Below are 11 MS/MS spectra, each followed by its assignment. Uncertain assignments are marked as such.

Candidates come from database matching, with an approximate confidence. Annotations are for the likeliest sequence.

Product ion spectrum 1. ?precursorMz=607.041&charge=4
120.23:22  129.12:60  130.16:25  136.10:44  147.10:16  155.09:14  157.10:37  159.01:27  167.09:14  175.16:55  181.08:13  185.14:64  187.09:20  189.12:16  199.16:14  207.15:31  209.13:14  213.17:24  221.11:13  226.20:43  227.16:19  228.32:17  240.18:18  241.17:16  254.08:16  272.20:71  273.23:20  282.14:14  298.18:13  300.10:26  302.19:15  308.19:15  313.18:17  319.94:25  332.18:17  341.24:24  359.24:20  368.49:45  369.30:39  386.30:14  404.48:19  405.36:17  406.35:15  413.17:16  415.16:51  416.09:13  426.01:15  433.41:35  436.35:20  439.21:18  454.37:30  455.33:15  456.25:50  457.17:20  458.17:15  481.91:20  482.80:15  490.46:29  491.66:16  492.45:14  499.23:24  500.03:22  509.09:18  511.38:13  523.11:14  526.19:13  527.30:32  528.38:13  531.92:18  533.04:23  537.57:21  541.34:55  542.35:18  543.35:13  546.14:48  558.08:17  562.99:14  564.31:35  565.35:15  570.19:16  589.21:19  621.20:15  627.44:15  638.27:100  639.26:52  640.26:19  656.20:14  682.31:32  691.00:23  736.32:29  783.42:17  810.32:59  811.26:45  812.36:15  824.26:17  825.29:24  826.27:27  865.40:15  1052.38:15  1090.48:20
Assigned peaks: y1 +R at 175.16; y2 +P at 272.20; y3 +S(+79.97) at 439.21; y5 +SL at 639.26; y6 +P at 736.32; b3 +GLH at 308.19; b4 +K at 436.35; b5 +Q at 564.31; b8 +PGF at 865.40; b8^2 at 433.41; b9^2 +P at 481.91; b10 +Q at 1090.48; y1-18 at 157.10; y3-98 at 341.24; y5-98 at 541.34; b12^2 or y6-98 at 638.27; y5-98 13C at 542.35; b5 13C at 565.35; y5 13C at 640.26
Suggested sequence: GLHKQPGFPQPSPSDDPSLS(+79.97)PR as its M+1 isotope (95%)
Formula: C103H159N30O36P
Theoretical neutral mass: 2423.1271 Da
Matched intensity: 26%
Backbone bonds with an ion: 11 of 21

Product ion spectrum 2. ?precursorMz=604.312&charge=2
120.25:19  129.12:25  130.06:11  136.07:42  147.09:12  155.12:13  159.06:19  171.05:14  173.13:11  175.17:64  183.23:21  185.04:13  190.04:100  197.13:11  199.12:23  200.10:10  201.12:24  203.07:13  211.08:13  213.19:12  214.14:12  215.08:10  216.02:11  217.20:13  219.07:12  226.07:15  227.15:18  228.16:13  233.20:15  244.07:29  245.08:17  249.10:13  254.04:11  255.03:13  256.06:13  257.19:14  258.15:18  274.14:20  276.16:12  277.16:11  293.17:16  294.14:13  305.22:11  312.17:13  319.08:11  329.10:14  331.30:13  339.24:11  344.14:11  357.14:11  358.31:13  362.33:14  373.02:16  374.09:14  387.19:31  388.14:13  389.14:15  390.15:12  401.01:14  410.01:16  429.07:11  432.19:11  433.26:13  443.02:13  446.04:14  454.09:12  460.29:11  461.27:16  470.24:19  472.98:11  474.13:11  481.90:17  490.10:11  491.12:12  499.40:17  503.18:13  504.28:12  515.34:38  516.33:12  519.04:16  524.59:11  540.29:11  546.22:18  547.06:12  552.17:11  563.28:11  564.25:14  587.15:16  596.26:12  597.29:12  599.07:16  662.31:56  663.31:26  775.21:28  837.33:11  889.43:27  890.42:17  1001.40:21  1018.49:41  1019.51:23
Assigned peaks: no assignments
Suggested sequence: unassigned

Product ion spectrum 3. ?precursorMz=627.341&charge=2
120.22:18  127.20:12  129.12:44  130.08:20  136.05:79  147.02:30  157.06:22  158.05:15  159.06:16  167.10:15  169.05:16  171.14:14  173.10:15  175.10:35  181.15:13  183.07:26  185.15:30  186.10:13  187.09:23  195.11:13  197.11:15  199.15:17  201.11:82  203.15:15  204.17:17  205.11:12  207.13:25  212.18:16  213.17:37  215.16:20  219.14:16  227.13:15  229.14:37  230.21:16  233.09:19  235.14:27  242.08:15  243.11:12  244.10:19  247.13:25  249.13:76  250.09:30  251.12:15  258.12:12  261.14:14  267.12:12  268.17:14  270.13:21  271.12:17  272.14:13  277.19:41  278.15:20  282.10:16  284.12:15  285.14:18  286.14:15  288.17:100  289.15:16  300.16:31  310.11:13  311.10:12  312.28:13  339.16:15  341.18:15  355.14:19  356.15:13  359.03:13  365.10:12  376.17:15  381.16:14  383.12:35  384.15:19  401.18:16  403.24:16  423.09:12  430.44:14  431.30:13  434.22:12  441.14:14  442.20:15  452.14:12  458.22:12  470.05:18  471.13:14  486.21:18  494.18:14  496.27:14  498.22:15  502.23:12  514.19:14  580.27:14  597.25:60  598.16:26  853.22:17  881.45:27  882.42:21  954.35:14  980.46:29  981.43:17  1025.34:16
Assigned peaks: no assignments
Suggested sequence: not identified

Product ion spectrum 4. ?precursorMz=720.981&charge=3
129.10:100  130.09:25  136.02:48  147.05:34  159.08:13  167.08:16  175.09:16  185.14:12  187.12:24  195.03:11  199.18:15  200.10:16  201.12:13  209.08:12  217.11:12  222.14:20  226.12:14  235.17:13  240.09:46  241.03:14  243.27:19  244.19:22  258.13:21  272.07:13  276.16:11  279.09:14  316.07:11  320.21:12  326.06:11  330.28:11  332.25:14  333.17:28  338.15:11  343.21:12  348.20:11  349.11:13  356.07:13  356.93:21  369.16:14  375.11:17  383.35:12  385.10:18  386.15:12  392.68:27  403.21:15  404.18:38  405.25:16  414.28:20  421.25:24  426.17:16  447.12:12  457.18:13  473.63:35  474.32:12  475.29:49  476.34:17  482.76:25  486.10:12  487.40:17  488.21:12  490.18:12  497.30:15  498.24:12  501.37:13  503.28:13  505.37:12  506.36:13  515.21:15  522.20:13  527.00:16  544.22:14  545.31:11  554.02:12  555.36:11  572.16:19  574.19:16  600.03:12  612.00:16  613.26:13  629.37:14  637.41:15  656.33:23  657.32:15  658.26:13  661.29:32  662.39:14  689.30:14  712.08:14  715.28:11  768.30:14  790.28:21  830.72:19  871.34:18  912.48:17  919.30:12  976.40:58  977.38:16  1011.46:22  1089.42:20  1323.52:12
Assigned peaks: y1 +K at 147.05; y2 +E at 276.16; y3 +G at 333.17; y4 +A at 404.18; y5 +A at 475.29; y6 +V at 574.19; y7 +S at 661.29; y8 +E at 790.28; y9 +E at 919.30; y10 +G at 976.40; y11 +I at 1089.42; b2 +EK at 258.13; b3 +Y at 421.25; y1-18 at 129.10; y3-17 at 316.07; y5-18 at 457.18; b2-18 at 240.09; b7-98^2 at 414.28; b9-98^2 at 544.22; b11-98^2 at 637.41; a4 at 490.18; immonium Y at 136.02; y5 13C at 476.34; y7 13C at 662.39; y10 13C at 977.38
Suggested sequence: EKYPCHS(+79.97)FIGEESVAAGEK (98%)
Formula: C91H138N23O34PS
Theoretical neutral mass: 2159.9235 Da
Matched intensity: 38%
Backbone bonds with an ion: 13 of 18

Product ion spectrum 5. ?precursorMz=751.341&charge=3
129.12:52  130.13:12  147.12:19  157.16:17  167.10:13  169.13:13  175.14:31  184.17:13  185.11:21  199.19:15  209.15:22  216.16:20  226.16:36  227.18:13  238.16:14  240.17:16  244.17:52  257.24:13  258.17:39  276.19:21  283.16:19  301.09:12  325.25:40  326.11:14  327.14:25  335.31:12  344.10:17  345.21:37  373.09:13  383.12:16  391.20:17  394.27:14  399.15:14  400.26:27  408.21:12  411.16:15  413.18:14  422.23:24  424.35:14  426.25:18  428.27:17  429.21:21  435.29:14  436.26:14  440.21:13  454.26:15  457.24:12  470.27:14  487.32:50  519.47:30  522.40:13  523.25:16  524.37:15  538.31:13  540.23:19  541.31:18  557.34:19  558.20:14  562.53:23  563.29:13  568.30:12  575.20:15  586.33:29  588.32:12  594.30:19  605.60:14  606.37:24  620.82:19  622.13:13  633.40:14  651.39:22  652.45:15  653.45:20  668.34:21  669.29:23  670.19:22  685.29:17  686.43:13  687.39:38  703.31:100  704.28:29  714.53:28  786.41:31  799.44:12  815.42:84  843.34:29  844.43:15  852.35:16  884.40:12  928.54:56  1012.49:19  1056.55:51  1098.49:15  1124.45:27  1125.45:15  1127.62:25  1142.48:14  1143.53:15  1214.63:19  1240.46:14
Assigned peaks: y1 +K at 147.12; y2 +E at 276.19; y3 +D at 391.20; y5 +GA at 519.47; y6 +S at 606.37; y7 +P at 703.31; y8 +T(+79.97) at 884.40; y10 +AT at 1056.55; y11 +S at 1143.53; y12^2 +P at 620.82; b2 +DK at 244.17; b3 +T at 345.21; b6^2 +PVQ at 335.31; b9 +SQQ at 1012.49; y1-18 at 129.12; y2-18 at 258.17; y6-18 at 588.32; y8-98 at 786.41; b2-18 at 226.16; b6-18 at 651.39; a2 at 216.16; y7 13C at 704.28
Suggested sequence: DKTPVQSQQPSATT(+79.97)PSGADEK (75%) or DKTPVQSQQPSAT(+79.97)TPSGADEK (15%) or DKTPVQSQQPS(+79.97)ATTPSGADEK (5%)
The fragments leave the site open.

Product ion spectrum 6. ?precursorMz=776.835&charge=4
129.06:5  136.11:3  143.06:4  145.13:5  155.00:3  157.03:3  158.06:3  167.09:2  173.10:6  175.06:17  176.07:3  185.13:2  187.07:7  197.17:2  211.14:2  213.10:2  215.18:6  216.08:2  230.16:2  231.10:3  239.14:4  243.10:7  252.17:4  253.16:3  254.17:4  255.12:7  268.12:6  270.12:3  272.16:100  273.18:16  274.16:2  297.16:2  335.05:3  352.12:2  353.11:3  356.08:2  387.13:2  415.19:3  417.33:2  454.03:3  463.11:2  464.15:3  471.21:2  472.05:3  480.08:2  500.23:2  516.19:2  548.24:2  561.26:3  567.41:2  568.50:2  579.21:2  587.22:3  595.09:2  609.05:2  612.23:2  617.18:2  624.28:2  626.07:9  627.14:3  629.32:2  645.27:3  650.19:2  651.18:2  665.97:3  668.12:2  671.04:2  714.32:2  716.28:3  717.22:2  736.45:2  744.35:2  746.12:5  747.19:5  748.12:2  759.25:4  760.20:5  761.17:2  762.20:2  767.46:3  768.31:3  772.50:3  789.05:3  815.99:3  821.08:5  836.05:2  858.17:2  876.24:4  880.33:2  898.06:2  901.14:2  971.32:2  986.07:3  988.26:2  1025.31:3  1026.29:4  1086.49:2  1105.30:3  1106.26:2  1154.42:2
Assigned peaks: no assignments
Suggested sequence: not identified

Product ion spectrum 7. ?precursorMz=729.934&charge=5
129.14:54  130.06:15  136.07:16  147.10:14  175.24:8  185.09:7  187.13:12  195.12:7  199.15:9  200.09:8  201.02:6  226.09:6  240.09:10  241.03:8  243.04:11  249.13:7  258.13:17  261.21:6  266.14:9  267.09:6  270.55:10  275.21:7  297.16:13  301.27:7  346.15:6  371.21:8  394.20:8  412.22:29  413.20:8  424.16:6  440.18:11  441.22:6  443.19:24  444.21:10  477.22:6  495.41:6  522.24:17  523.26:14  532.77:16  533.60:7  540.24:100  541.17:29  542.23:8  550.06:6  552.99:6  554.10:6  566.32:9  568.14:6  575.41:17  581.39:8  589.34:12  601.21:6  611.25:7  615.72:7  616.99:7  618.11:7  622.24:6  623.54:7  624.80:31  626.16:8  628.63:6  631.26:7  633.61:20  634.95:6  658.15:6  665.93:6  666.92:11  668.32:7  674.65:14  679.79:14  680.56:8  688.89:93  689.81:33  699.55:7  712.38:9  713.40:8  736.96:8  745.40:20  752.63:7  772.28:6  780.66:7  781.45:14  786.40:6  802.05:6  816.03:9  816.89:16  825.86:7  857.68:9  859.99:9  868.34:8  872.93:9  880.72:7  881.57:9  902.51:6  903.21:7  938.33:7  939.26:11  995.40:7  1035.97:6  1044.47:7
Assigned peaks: no assignments
Suggested sequence: unassigned

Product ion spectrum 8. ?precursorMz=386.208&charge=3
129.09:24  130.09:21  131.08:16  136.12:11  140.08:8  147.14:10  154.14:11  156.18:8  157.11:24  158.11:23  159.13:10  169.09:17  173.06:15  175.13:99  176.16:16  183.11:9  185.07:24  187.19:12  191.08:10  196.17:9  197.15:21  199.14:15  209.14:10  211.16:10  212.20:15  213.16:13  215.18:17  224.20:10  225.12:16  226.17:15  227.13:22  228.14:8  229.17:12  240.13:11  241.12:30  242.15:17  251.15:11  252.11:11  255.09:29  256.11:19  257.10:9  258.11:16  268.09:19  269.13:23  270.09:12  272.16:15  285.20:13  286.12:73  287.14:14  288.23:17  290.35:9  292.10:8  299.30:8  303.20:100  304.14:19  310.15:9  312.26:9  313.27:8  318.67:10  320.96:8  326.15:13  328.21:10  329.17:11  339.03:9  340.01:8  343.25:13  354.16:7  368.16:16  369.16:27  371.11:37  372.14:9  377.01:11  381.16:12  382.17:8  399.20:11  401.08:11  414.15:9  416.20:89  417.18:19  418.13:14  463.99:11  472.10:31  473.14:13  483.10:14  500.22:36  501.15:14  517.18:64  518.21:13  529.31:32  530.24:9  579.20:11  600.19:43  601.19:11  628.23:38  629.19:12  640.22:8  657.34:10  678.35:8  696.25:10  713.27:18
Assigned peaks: y1 +R at 175.13; y2 +K at 303.20; y3 +L at 416.20; y4 +T at 517.18; b5 at 640.22; b5^2 at 320.96; b6^2 +T at 371.11; y3 13C at 417.18; y4 13C at 518.21
Suggested sequence: FPLT(+79.97)TTLKR (60%) or QIETQERPR (10%) or FPLTT(+79.97)TLKR (5%) or other (25%)

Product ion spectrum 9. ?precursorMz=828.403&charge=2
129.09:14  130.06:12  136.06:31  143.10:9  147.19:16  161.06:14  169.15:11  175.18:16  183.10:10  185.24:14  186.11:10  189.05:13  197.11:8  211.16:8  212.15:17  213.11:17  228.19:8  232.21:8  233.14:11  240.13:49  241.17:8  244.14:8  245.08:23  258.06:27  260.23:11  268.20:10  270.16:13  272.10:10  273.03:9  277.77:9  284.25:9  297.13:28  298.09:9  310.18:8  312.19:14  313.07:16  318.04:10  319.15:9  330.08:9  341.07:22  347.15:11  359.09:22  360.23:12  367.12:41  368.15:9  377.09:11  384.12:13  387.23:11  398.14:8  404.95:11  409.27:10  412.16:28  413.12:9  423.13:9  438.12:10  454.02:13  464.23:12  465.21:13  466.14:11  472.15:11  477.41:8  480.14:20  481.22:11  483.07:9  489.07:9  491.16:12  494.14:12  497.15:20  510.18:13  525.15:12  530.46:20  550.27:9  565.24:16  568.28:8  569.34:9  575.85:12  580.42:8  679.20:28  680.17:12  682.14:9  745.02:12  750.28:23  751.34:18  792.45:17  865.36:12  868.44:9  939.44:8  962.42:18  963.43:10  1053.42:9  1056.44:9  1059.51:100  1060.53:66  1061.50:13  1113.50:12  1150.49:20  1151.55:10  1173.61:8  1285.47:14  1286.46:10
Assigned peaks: no assignments
Suggested sequence: not identified

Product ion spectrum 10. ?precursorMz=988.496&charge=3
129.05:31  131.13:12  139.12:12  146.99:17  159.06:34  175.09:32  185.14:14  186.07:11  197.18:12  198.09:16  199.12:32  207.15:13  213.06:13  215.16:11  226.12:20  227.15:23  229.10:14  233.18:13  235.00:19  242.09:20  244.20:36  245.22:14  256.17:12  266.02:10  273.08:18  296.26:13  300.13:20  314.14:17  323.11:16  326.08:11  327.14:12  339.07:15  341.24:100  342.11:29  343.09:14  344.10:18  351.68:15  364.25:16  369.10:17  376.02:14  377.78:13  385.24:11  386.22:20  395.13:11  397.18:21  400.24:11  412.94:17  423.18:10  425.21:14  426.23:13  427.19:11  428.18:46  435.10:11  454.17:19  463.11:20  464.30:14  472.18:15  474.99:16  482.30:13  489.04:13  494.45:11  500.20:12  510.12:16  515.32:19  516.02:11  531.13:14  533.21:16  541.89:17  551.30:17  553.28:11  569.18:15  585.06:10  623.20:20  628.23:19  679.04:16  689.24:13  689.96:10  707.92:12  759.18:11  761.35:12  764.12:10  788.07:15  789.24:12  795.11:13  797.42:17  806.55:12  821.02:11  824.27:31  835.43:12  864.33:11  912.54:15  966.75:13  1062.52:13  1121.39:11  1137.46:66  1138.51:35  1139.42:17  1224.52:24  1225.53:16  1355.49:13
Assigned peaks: y1 +K at 146.99; y2 +P at 244.20; y3 +P at 341.24; y4 +S at 428.18; y5 +S at 515.32; y6 +L at 628.23; y8 +PV at 824.27; y11 +PES at 1137.46; y12 +S at 1224.52; y18^2 at 966.75; b2 +AS at 159.06; b4 +GQ at 344.10; y1-18 at 129.05; y2-18 at 226.12; y3-18 at 323.11; b3-18 at 198.09; b4-18 at 326.08; b7-18 at 689.24; y11 13C at 1138.51; y12 13C at 1225.53
Suggested sequence: ASGQSFEVILKS(+79.97)PSDLSPESPVLSSPPK (65%) or ASGQSFEVILKSPS(+79.97)DLSPESPVLSSPPK (20%) or ASGQSFEVILKSPSDLS(+79.97)PESPVLSSPPK (10%)
The fragments leave the site open.

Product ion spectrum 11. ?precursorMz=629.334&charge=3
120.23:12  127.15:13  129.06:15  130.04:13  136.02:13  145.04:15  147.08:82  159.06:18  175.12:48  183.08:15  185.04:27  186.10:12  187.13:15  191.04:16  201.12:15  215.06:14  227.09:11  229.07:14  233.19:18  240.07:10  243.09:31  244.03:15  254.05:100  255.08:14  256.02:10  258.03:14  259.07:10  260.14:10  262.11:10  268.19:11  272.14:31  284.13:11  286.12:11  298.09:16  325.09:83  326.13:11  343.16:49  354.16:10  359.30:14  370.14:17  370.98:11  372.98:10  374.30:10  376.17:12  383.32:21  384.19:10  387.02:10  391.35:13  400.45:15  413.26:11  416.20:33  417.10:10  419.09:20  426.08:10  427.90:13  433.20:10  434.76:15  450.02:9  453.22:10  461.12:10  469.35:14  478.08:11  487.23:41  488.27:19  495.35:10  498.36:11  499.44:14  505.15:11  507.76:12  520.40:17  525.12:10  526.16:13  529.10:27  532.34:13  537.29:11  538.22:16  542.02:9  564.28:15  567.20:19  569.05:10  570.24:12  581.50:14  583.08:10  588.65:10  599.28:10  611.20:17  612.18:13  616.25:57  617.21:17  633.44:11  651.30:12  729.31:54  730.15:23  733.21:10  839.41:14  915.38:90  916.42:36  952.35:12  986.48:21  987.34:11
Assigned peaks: y1 +K at 147.08; y6 at 616.25; y10^2 at 581.50; b2 +AS at 159.06; b3 +I at 272.14; y1-18 at 129.06; y2-17 at 187.13; y6-17 at 599.28; b3-18 at 254.05; y13^3 or b13^3 at 487.23; y6 13C at 617.21
Suggested sequence: ASIRLLAS(+79.97)HLKSTHSGK (80%) or AS(+79.97)IRLLASHLKSTHSGK (5%)
The fragments leave the site open.

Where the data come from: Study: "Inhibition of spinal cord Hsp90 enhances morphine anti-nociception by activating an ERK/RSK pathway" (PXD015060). Sample from Mus musculus. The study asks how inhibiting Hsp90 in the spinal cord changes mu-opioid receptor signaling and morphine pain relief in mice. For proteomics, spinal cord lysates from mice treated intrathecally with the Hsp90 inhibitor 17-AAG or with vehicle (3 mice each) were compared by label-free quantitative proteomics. Instrument: Orbitrap Fusion Lumos. The fragment scans are low resolution (about ±0.5 m/z).